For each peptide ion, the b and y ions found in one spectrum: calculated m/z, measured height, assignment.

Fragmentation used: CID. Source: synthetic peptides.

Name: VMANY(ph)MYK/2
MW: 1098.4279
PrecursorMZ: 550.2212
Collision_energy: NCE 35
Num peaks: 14
231.116 140 b(2)+
302.153 30 b(3)+
310.176 20 y(2)+
416.196 20 b(4)+
435.167 50 y(6)++
441.217 30 y(3)+
500.687 170 y(7)++
659.226 20 b(5)+
684.246 50 y(4)+
790.266 10 b(6)+
798.289 140 y(5)+
869.326 999 y(6)+
953.330 40 b(7)+
1000.367 60 y(7)+

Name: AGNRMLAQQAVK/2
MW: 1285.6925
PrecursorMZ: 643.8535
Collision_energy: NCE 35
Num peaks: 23
243.109 53 b(3)+
246.181 53 y(2)+
317.218 105 y(3)+
322.690 53 y(6)++
357.689 131 b(7)++
399.210 999 b(4)+
421.719 79 b(8)++
445.277 53 y(4)+
485.748 473 b(9)++
521.267 526 b(10)++
522.803 131 y(9)++
530.250 736 b(5)+
570.801 105 b(11)++
573.336 131 y(5)+
608.335 473 y(11)++
714.372 184 b(7)+
757.457 315 y(7)+
842.430 263 b(8)+
888.497 210 y(8)+
970.489 131 b(9)+
1041.526 421 b(10)+
1140.594 368 b(11)+
1158.641 105 y(10)+

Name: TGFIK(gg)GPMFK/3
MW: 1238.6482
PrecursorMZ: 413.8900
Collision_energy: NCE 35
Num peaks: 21
147.113 50 y(1)+
159.076 130 b(2)+
261.641 360 y(4)++
290.152 150 y(5)++
294.181 170 y(2)+
306.145 579 b(3)+
331.187 220 b(5)++
359.698 40 b(6)++
408.224 30 b(7)++
419.229 210 b(4)+
425.222 60 y(3)+
467.763 619 y(7)++
473.744 10 b(8)++
522.274 460 y(4)+
541.297 999 y(8)++
547.279 30 b(9)++
569.807 300 y(9)++
579.296 799 y(5)+
661.367 50 b(5)+
718.388 80 b(6)+
821.434 40 y(6)+

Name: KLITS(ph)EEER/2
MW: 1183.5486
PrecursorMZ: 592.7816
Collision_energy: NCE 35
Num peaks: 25
175.119 240 y(1)+
228.663 70 b(4)++
242.186 250 b(2)+
281.627 110 y(4)++
304.162 999 y(2)+
312.162 40 b(5)++
355.270 470 b(3)+
365.126 50 y(5)++
376.683 50 b(6)++
415.650 320 y(6)++
433.204 320 y(3)+
441.204 60 b(7)++
456.318 340 b(4)+
472.192 100 y(7)++
505.726 100 b(8)++
528.734 559 y(8)++
562.247 679 y(4)+
623.316 20 b(5)+
729.245 160 y(5)+
752.359 90 b(6)+
830.293 260 y(6)+
881.402 320 b(7)+
943.377 480 y(7)+
1010.444 160 b(8)+
1056.461 280 y(8)+

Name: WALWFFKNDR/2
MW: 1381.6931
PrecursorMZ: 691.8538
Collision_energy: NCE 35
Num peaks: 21
258.124 255 b(2)+
371.208 235 b(3)+
404.189 274 y(3)+
413.714 98 y(6)++
490.263 39 b(7)++
506.754 353 y(7)++
532.284 255 y(4)+
547.285 137 b(8)++
557.287 372 b(4)+
563.296 842 y(8)++
598.814 470 y(9)++
604.798 59 b(9)++
679.352 666 y(5)+
704.355 137 b(5)+
826.421 999 y(6)+
851.424 118 b(6)+
979.519 20 b(7)+
1012.500 529 y(7)+
1093.562 39 b(8)+
1125.584 196 y(8)+
1208.589 313 b(9)+

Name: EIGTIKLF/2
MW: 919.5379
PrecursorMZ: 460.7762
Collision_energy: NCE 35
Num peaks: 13
166.086 836 y(1)+
243.134 204 b(2)+
279.170 163 y(2)+
339.713 82 y(6)++
378.237 61 b(7)++
401.203 41 b(4)+
407.265 999 y(3)+
514.287 20 b(5)+
520.349 734 y(4)+
621.397 61 y(5)+
642.382 41 b(6)+
678.419 754 y(6)+
755.466 204 b(7)+

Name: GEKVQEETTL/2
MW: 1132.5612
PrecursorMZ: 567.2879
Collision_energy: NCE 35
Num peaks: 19
187.071 54 b(2)+
233.150 428 y(2)+
315.166 143 b(3)+
334.197 303 y(3)+
400.693 54 b(7)++
414.235 375 b(4)+
451.217 71 b(8)++
463.240 357 y(4)+
474.256 36 y(8)++
501.741 981 b(9)++
542.293 999 b(5)+
592.282 624 y(5)+
671.336 642 b(6)+
720.341 285 y(6)+
800.378 731 b(7)+
819.409 321 y(7)+
901.426 660 b(8)+
947.504 143 y(8)+
1002.474 321 b(9)+

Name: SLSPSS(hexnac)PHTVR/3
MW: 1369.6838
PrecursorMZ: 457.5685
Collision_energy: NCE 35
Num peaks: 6
137.597 20 y(2)++
201.123 190 b(2)+
288.155 70 b(3)+
385.208 410 b(4)+
542.275 280 y(8)++
585.791 999 y(9)++

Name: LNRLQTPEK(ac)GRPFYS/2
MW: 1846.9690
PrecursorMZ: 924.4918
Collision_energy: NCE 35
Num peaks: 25
384.235 160 b(3)+
412.243 20 b(7)++
497.319 30 b(4)+
513.234 50 y(4)+
590.328 40 b(10)++
625.378 140 b(5)+
668.378 519 b(11)++
676.336 20 y(11)++
716.905 30 b(12)++
726.426 250 b(6)+
732.878 40 y(12)++
790.439 90 b(13)++
810.928 170 y(13)++
823.478 20 b(7)+
867.950 150 y(14)++
871.970 290 b(14)++
896.462 999 y(7)+
952.521 470 b(8)+
1025.505 40 y(8)+
1122.627 629 b(9)+
1179.648 100 b(10)+
1223.605 150 y(10)+
1335.749 130 b(11)+
1351.664 70 y(11)+
1464.748 250 y(12)+

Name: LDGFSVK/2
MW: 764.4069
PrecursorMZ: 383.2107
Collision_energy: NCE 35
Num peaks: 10
147.113 40 y(1)+
229.118 440 b(2)+
246.181 10 y(2)+
286.140 20 b(3)+
333.213 60 y(3)+
433.208 10 b(4)+
480.282 30 y(4)+
537.303 999 y(5)+
619.309 10 b(6)+
652.330 380 y(6)+

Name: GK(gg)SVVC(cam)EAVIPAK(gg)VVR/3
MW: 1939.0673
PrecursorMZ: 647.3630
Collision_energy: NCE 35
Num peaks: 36
274.187 20 y(2)+
300.167 50 b(2)+
343.719 20 y(5)++
373.256 40 y(3)+
387.199 30 b(3)+
392.245 420 y(6)++
437.708 20 b(7)++
448.787 120 y(7)++
473.227 70 b(8)++
486.267 50 b(4)+
498.322 20 y(8)++
522.761 150 b(9)++
533.840 40 y(9)++
579.303 130 b(10)++
585.336 130 b(5)+
598.362 40 y(10)++
615.394 80 y(4)+
663.348 10 b(12)++
678.377 30 y(11)++
686.431 70 y(5)+
727.911 70 y(12)++
745.366 50 b(6)+
777.445 60 y(13)++
783.484 999 y(6)+
784.417 410 b(13)++
820.961 100 y(14)++
833.951 30 b(14)++
874.409 40 b(7)+
883.485 20 b(15)++
896.568 150 y(7)+
942.030 10 y(15)++
945.446 60 b(8)+
995.636 40 y(8)+
1044.514 200 b(9)+
1066.673 10 y(9)+
1157.598 130 b(10)+